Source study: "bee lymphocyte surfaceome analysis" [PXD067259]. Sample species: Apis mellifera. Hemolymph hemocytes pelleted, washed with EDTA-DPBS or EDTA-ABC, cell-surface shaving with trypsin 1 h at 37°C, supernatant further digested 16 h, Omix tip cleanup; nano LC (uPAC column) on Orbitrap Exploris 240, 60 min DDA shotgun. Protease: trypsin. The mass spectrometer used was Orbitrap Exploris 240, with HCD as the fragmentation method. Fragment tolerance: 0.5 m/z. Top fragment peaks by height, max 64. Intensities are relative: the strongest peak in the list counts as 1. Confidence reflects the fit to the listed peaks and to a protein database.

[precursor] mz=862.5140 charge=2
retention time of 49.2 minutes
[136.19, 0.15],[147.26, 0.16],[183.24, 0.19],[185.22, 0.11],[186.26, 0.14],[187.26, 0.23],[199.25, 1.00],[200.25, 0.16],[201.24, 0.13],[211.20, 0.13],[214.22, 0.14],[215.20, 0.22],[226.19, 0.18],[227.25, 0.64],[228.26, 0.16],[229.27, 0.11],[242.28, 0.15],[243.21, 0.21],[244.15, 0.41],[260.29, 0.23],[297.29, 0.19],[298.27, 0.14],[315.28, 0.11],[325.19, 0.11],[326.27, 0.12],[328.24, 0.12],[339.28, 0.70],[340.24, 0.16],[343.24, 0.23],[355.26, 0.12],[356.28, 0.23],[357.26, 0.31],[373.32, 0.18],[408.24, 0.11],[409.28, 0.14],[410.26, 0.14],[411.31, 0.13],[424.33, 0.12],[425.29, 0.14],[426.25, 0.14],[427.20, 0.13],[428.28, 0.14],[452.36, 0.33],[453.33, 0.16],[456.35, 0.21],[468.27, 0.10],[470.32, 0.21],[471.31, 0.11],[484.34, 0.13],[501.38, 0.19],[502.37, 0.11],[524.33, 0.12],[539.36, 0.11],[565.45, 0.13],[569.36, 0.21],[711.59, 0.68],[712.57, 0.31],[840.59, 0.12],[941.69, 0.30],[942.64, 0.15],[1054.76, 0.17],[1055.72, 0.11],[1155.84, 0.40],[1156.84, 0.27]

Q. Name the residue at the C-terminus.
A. Lysine, symbol K.

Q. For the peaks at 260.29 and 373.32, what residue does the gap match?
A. The peaks are 113.03 apart, matching leucine or isoleucine (L/I) with residue mass 113.08.

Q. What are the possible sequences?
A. IIENVTLTEPLQILK
Conf.: almost certain, 99%
Alternative assignments: -

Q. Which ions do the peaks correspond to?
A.
| m/z | ion |
|---|---|
| 147.26 | y1 |
| 199.25 | a2 |
| 227.25 | b2 |
| 242.28 | y2-H2O |
| 243.21 | y2-NH3 |
| 260.29 | y2 |
| 328.24 | a3 |
| 355.26 | y3-H2O |
| 356.28 | b3 |
| 373.32 | y3 |
| 452.36 | b4-H2O |
| 470.32 | b4 |
| 484.34 | y4-NH3 |
| 501.38 | y4 |
| 569.36 | b5 |
| 711.59 | y6 |
| 712.57 | y6 isotope |
| 840.59 | y7 |
| 941.69 | y8 |
| 942.64 | y8 isotope |
| 1054.76 | y9 |
| 1055.72 | y9 isotope |
| 1155.84 | y10 |
| 1156.84 | y10 isotope |

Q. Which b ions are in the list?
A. b2, b3, b4 and b5.

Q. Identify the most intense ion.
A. Identity of m/z 199.25: a2 - the first 2 residues (II), charge 1+, minus CO.

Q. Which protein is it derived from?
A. Uncharacterized protein LOC551566 (LOC551566, A0A7M7L9E6), residues 1324 to 1338.

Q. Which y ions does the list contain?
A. y1, y2, y3, y4, y6, y7, y8, y9 and y10.